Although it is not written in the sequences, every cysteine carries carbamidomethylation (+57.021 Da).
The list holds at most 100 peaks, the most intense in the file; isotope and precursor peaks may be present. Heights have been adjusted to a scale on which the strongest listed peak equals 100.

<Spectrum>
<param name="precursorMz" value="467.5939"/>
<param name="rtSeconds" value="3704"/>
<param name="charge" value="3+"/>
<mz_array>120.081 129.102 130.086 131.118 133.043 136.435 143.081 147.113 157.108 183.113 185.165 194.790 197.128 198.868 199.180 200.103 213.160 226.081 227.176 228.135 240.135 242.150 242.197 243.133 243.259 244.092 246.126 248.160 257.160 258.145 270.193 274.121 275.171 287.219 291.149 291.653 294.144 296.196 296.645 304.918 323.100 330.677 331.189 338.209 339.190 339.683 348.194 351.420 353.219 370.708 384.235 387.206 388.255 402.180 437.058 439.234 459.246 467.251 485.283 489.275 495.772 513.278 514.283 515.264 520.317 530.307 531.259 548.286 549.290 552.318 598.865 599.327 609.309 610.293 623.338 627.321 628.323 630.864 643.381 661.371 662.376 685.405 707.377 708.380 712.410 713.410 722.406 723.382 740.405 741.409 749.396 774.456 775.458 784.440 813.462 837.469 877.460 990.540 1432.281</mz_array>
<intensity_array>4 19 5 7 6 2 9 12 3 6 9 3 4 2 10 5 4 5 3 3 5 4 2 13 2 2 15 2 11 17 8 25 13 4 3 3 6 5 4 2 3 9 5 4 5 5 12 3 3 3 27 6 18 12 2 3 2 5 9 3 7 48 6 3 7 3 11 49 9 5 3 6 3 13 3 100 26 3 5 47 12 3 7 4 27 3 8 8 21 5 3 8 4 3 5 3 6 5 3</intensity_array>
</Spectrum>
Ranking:
1. RLNENILCLQK (99%)
Formula: C59H105N19O18S
Theoretical neutral mass: 1399.7606 Da
Mass error: -0.5 ppm
Matched intensity: 72%
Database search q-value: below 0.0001
Protein match: Uncharacterized protein LOC113494256 (LOC113494256, A0A7E5VJD6)
Residues: 586-596
Stretches of unproven order: R1-L2
Assigned peaks: b5 at 627.321, y4 at 548.286, b4 at 513.278, y5 at 661.371, b3 at 384.235, a6 at 712.410, b5 M+1 at 628.323, int LC at 274.121, b6 at 740.405, y1-H2O at 129.102, y3 at 388.255, y2-NH3 at 258.145, int LC-CO at 246.126, y2 at 275.171, b5-NH3 at 610.293, y5 M+1 at 662.376, y1 at 147.113, int CLQ at 402.180, y4-NH3 at 531.259, y2-H2O at 257.160, int IL-CO at 199.180, a4 at 485.283, y4 M+1 at 549.290, y6 at 774.456, b2 at 270.193, b6-NH3 at 723.382, int ILC at 387.206, a5 at 599.327, b4 M+1 at 514.283, Imm-C(cam) at 133.043, int NE-H2O at 226.081, b6 M+1 at 741.409, y1-NH3 at 130.086, y5++ at 331.189, int LQ at 242.150, y6 M+1 at 775.458, b6++ at 370.708, int LN at 228.135, b5-H2O at 609.309, a6 M+1 at 713.410, int IL at 227.176, int LCLQ at 515.264, a2 at 242.197, int NE at 244.092

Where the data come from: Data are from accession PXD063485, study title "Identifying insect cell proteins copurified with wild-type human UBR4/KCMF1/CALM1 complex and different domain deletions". The sample derives from Trichoplusia ni. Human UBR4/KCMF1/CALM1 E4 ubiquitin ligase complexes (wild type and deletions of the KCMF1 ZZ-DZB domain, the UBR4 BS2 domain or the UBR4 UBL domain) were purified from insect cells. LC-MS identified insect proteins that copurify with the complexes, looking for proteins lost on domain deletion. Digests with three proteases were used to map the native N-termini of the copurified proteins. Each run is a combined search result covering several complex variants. Experimental condition: strain: High Five cells; material: purified recombinant human UBR4/KCMF1/CALM1 complex with copurified insect proteins; extract: HisTrap affinity and size-exclusion purification. Digestion of the proteins employed trypsin. The instrument in this experiment was Orbitrap Exploris 480; ions were fragmented by HCD.